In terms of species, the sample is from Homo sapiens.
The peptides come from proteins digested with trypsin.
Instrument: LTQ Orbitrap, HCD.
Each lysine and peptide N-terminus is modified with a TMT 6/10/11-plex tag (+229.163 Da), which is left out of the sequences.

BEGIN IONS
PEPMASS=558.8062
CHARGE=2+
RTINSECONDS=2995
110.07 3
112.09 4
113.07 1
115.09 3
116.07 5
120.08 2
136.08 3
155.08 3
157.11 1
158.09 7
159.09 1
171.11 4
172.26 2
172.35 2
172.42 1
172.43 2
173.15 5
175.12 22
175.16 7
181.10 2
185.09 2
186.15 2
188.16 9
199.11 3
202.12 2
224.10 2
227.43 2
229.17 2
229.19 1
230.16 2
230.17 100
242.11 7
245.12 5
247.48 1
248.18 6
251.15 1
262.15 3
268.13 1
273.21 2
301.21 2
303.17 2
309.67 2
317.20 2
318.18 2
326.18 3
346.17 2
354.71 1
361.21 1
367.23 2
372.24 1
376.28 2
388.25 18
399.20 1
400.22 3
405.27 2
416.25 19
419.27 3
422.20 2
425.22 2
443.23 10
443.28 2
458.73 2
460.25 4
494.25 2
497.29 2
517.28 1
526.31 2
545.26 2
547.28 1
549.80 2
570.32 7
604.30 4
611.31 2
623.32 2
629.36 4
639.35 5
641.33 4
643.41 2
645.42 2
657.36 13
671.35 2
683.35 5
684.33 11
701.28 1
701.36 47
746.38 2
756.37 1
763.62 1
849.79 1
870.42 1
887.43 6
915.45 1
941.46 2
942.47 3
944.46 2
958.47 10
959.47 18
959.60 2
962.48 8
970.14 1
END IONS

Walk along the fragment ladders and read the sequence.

Precursor m/z = 558.8062, charge = 2+, neutral mass = 1115.598 Da.

y series, C-terminal residue first, counted from water plus a proton (19.018):
y1 175.12: +156.10 = R
y2 262.15: +87.03 = S
y4 460.25: +198.10 = a gap that may be P + T (this step gives no order)
y5 547.28: +87.03 = S
y6 604.30: +57.02 = G
y7 701.36: +97.06 = P
MH+ minus the last y ion: 415.25 = W with the terminal +229.16

Reading the b ions from the N-terminus, with a proton (1.007) as the start:
b1 416.25: +415.24 = W with the terminal +229.16
b3 570.32: +154.07 = a gap that may be G + P (this step gives no order)
b4 657.36: +87.04 = S

Combined: WPGS[198.10 Da]SR. These steps give only the mass of each gap.

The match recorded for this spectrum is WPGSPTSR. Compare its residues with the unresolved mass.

- PT: calculated 198.100, observed 198.10
Its calculated mass is 1115.593 Da, and the precursor gives 1115.598.

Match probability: 0.99
Peak labels:
- 112.09: immonium R-NH3
- 157.11: y1-H2O
- 158.09: y1-NH3
- 159.09: immonium W
- 175.12: y1
- 224.10: int. PGS-H2O
- 230.17: cleaved tag
- 242.11: int. PGS
- 245.12: y2-NH3
- 262.15: y2
- 346.17: y3-NH3
- 388.25: a1
- 416.25: b1
- 443.23: y4-NH3
- 460.25: y4
- 547.28: y5
- 549.80: parent-H2O++
- 570.32: b3
- 604.30: y6
- 629.36: a4
- 639.35: b4-H2O
- 657.36: b4
- 683.35: y7-H2O
- 684.33: y7-NH3
- 701.36: y7